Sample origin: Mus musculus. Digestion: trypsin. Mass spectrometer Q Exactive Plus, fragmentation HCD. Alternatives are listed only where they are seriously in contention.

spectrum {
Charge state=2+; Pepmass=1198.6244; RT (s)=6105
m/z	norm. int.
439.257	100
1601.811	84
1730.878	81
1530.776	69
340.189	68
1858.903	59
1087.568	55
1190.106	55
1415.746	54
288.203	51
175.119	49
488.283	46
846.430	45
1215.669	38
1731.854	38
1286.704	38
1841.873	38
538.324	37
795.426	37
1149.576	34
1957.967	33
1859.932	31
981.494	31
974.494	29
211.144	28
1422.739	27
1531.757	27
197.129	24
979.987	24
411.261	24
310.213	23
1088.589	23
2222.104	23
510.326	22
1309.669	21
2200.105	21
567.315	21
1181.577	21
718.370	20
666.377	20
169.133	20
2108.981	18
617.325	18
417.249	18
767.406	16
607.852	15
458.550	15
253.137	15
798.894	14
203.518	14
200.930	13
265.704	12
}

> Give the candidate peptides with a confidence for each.
VPLEVQEADEAKLQQTEAELR, 99%

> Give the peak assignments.
175.119 (y1 +R), 288.203 (y2 +L), 417.249 (y3 +E), 488.283 (y4 +A), 617.325 (y5 +E), 718.370 (y6 +T), 846.430 (y7 +Q), 974.494 (y8 +Q), 1087.568 (y9 +L), 1215.669 (y10 +K), 1286.704 (y11 +A), 1415.746 (y12 +E), 1530.776 (y13 +D), 1601.811 (y14 +A), 1730.878 (y15 +E), 1858.903 (y16 +Q), 1957.967 (y17 +V), 2200.105 (y19 +LE), 197.129 (b2 +VP), 310.213 (b3 +L), 439.257 (b4 +E), 538.324 (b5 +V), 666.377 (b6 +Q), 795.426 (b7 +E), 981.494 (b9 +AD), 1181.577 (b11 +EA), 1309.669 (b12 +K), 1422.739 (b13 +L), 2222.104 (b20), 1841.873 (y16-NH3), 169.133 (a2), 411.261 (a4), 510.326 (a5), 1190.106 (precursor-NH3²⁺), 211.144 (int. PL), 340.189 (int. PLE), 567.315 (int. PLEVQ)

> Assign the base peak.
At m/z 439.257: b4, corresponding to the first 4 residues (VPLE), charge 1+.

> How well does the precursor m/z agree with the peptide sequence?
The m/z calculates to 1198.6188, so the error is +4.7 ppm.